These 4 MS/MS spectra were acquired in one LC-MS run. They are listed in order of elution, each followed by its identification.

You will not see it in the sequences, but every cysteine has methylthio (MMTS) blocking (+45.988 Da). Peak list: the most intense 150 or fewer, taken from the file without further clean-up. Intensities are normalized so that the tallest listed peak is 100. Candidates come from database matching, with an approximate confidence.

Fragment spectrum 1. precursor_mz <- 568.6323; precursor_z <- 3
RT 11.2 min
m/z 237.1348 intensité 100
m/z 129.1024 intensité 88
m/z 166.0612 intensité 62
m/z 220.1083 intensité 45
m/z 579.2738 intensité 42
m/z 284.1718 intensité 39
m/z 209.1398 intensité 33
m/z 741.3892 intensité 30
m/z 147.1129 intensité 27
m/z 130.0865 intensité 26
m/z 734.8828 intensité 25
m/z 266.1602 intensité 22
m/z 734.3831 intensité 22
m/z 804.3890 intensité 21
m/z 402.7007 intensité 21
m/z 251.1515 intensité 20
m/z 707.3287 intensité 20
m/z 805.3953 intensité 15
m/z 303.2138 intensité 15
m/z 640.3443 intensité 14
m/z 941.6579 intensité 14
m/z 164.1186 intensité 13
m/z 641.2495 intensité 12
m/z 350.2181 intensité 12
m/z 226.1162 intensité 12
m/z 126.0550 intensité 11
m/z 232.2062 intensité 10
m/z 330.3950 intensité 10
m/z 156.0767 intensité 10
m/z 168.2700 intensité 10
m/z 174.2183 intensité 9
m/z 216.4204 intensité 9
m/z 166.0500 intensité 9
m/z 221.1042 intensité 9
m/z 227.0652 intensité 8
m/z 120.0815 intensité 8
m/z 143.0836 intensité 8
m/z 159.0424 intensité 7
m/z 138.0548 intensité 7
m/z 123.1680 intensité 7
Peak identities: y1 +K at 147.11, y2 +H at 284.17, y5 +NIE at 640.34, y6 +T at 741.39, y12^2 at 734.38, b2 +VH at 237.13, b3 +L at 350.22, y1-H2O at 129.10, y1-NH3 at 130.09, y2-H2O at 266.16, a2 at 209.14, y12^2+i at 734.88
Peptide call: VHLDKNQQTNIEHK, high, 90%
Molecular formula: C72H118N24O24
Calculated mass: 1702.8751 Da
Backbone bonds with an ion: 6 of 13
Observed mass: 1702.875 Da

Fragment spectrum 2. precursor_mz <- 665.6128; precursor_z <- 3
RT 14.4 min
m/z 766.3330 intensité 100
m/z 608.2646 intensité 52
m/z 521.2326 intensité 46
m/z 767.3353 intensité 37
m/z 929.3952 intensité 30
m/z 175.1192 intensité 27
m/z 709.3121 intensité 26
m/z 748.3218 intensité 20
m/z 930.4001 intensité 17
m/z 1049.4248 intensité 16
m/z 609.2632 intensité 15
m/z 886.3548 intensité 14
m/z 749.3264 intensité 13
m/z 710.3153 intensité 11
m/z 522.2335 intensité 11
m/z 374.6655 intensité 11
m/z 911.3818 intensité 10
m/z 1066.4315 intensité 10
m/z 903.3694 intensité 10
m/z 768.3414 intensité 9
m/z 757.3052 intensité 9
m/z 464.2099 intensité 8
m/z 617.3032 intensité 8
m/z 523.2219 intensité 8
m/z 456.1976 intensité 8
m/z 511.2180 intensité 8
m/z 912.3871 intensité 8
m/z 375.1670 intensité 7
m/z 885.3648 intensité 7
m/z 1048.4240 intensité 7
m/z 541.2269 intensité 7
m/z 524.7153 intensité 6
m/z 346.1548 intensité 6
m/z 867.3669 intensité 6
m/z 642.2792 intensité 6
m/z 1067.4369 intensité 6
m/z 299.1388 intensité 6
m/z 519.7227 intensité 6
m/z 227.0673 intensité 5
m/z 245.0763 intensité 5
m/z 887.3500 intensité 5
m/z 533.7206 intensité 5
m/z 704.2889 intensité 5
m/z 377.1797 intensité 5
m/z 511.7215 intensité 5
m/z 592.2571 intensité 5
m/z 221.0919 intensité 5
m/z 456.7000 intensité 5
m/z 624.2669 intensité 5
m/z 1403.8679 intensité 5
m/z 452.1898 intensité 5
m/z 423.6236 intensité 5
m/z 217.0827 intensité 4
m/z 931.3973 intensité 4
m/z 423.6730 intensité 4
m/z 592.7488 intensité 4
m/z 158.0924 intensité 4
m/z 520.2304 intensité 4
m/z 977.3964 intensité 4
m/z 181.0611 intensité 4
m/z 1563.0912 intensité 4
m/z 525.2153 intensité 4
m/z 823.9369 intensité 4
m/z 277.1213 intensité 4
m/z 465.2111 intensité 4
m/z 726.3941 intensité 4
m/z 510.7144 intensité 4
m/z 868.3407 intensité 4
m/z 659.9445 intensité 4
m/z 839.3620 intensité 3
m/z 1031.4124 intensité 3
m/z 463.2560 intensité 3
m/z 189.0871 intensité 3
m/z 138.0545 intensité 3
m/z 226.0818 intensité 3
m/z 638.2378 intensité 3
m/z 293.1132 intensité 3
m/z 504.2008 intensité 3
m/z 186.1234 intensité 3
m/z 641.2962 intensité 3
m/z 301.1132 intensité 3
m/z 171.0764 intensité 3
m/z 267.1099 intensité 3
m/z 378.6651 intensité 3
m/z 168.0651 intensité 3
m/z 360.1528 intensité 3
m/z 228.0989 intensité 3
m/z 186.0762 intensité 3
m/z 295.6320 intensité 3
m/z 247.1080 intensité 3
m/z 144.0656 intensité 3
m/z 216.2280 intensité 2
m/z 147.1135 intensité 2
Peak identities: y1 +R at 175.12, y3 +SD at 377.18, y4 +S at 464.21, y5 +G at 521.23, y6 +S at 608.26, y7 +T at 709.31, y8 +G at 766.33, y9 +Y at 929.40, b3 +QDG at 301.11, b8 at 903.37, b8^2 at 452.19, b9 +Y at 1066.43, b9^2 at 533.72, y1-NH3 at 158.09, y3-NH3 at 360.15, y5-NH3 at 504.20, y6-H2O^2 at 295.63, y7-H2O^2 at 346.15, y8-H2O at 748.32, y8-H2O^2 at 374.67, y9-H2O at 911.38, y9-H2O^2 at 456.20, y16-H2O^2 at 867.37, b2-H2O at 226.08, b2-NH3 at 227.07, b5-NH3 at 541.23, b6-H2O at 641.30, b6-NH3 at 642.28, b7-NH3 at 757.31, b7-H2O^2 at 378.67, b8-H2O at 885.36, b9-H2O at 1048.42, b9-H2O^2 at 524.72, int. TS-H2O at 171.08, int. GK at 186.12, int. TS at 189.09, int. TD at 217.08, int. YG at 221.09, int. DE at 245.08, int. EY at 293.11, y8-H2O^2+i at 375.17, y9-H2O^2+i at 456.70, y4+i at 465.21, y5+i at 522.23, b9-H2O^2+i at 525.22, y6+i at 609.26, y7+i at 710.32, y8-H2O+i at 749.33, y8+i at 767.34, y8+2i at 768.34, y9-H2O+i at 912.39, y9+i at 930.40, y9+2i at 931.40, b9+i at 1067.44
Peptide call: QDGKETDEYYGTSGSSDR, very high, 99%
Molecular formula: C80H119N23O37
Calculated mass: 1993.8137 Da
Backbone bonds with an ion: 10 of 17
Observed mass: 1993.817 Da

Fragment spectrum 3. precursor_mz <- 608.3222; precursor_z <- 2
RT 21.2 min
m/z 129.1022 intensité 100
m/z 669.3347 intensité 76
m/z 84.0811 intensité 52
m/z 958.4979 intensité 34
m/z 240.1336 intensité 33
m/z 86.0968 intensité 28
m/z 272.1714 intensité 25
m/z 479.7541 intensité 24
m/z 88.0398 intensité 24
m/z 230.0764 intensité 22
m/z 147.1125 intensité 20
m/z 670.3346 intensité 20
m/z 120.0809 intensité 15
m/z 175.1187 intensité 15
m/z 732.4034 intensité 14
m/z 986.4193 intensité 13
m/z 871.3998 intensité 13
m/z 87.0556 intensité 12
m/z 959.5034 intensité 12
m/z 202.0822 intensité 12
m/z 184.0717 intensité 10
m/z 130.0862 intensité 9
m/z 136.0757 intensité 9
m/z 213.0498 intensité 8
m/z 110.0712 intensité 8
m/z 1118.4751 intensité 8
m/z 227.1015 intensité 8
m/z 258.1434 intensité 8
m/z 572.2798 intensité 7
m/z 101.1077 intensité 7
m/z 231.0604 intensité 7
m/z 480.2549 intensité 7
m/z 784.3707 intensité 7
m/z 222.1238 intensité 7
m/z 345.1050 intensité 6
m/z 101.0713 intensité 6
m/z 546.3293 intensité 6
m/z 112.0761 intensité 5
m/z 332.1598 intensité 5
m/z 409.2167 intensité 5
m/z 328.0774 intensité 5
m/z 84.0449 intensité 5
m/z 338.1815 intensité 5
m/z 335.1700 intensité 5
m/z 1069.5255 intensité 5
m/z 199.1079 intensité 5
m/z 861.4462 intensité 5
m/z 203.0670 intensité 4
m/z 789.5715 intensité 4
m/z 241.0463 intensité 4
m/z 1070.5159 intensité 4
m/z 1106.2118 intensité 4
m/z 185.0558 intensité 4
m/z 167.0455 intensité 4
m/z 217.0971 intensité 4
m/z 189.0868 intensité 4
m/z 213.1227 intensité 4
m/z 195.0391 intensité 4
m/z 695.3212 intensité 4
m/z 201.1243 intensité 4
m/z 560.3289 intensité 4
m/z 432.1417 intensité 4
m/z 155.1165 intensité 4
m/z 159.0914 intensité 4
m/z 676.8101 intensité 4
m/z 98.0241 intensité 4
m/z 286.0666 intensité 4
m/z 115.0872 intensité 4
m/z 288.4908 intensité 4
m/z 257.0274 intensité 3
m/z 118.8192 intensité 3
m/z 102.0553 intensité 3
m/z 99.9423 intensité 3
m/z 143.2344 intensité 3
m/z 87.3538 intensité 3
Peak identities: y1 +K at 147.11, y5 at 546.33, y6 +W at 732.40, y7 +E at 861.45, y8 +P at 958.50, y8^2 at 479.75, b2 +KE at 258.14, b9 at 1069.53, y1-H2O at 129.10, y1-NH3 at 130.09, y9-NH3 at 1070.52, b2-H2O at 240.13, a1 at 101.11, E-H2O immonium at 84.04, K-NH3 immonium at 84.08, Q immonium at 101.07, E immonium at 102.06, W immonium at 159.09, y8^2+i at 480.25, y8+i at 959.50
Peptide call: KEPEWTQAVK, very high, 99%
Molecular formula: C55H86N14O17
Calculated mass: 1214.6295 Da
Backbone bonds with an ion: 5 of 9
Observed mass: 1214.630 Da

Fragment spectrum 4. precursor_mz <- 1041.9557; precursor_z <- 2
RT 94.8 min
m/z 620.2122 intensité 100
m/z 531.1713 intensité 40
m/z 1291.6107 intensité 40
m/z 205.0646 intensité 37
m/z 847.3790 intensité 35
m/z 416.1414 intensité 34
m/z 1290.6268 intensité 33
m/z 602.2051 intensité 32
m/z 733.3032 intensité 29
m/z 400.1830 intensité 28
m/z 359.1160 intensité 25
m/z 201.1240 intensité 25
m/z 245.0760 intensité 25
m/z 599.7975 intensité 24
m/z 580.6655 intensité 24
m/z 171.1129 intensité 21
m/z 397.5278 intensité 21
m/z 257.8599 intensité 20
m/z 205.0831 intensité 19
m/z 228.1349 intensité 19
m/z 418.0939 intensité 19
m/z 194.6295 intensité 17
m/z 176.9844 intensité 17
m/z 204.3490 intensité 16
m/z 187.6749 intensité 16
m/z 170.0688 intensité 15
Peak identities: y2 +DA at 205.08, y7 at 620.21, y8 +I at 733.30, b2 +GM[Oxidation] at 205.06, b8 at 847.38, y7-H2O at 602.21, int. IGG at 228.13
Peptide call: GM[Oxidation]IDTEALIQMMIGGGDEDA, high, 90%
Molecular formula: C84H139N21O34S3
Calculated mass: 2081.8955 Da
Backbone bonds with an ion: 5 of 19
Observed mass: 2081.897 Da

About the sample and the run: Material from Diaphorina citri was analysed. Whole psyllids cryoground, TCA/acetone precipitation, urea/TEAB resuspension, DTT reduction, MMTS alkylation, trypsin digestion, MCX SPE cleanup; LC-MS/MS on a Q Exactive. Enzymatic digestion was performed using trypsin. Instrument used: Q Exactive.